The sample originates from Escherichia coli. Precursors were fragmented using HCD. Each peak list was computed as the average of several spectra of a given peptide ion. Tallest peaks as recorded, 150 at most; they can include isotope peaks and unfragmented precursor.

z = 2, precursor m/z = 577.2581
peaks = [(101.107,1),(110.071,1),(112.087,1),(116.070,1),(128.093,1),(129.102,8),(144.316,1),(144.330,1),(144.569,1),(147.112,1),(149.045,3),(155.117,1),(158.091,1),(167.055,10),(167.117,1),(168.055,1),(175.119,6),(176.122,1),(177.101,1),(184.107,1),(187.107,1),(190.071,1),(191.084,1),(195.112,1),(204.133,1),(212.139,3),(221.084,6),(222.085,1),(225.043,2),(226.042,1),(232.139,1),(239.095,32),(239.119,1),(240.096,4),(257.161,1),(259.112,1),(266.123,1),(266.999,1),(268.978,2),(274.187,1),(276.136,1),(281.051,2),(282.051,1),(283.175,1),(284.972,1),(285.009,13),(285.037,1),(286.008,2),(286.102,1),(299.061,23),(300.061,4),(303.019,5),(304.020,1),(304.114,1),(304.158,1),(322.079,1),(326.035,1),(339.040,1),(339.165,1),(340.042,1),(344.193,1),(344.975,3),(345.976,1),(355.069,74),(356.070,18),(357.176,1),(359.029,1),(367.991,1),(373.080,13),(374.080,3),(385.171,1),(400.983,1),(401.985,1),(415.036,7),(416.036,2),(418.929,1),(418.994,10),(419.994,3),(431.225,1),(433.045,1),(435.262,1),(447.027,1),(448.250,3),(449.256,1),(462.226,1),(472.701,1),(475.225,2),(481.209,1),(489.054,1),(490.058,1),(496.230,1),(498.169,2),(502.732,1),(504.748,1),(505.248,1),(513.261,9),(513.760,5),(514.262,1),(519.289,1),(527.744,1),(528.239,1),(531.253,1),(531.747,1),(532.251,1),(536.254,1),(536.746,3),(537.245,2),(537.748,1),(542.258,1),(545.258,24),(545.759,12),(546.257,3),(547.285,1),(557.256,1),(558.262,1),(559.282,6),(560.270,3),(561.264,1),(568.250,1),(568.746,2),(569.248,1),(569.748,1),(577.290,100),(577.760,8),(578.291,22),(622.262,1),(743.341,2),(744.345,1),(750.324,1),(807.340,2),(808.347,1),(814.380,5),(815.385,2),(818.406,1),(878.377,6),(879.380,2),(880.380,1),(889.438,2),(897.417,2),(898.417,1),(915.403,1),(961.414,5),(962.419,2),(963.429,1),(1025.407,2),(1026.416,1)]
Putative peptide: KM[Oxidation]AGQM[Oxidation]GNER
Assignment confidence: high
Other possibilities: none
Theoretical neutral mass: 1152.5016 Da
Intensity explained: 17%
Bond coverage: 8 of 9
Protein's organism: Escherichia coli
Peak assignments: 101.107 is a1; 112.087 is imm. R-NH3; 158.091 is y1-NH3; 175.119 is y1; 176.122 is y1 iso1; 212.139 is b2-CH4SO; 259.112 is b2-NH3; 276.136 is b2; 283.175 is b3-CH4SO; 304.158 is y2; 475.225 is y4; 545.258 is parent-CH4SO^2; 545.759 is parent-CH4SO^2 iso1; 546.257 is parent-CH4SO^2 iso2; 558.262 is y5-CH4SO; 568.250 is parent-H2O^2; 568.746 is parent-NH3^2; 569.248 is parent-NH3^2 iso1; 569.748 is parent-NH3^2 iso2; 622.262 is y5; 743.341 is y7-CH4SO; 744.345 is y7-CH4SO iso1; 750.324 is y6; 807.340 is y7; 808.347 is y7 iso1; 814.380 is y8-CH4SO; 815.385 is y8-CH4SO iso1; 878.377 is y8; 879.380 is y8 iso1; 880.380 is y8 iso2; 915.403 is b9-CH4SO; 961.414 is y9-CH4SO; 962.419 is y9-CH4SO iso1; 963.429 is y9-CH4SO iso2; 1025.407 is y9; 1026.416 is y9 iso1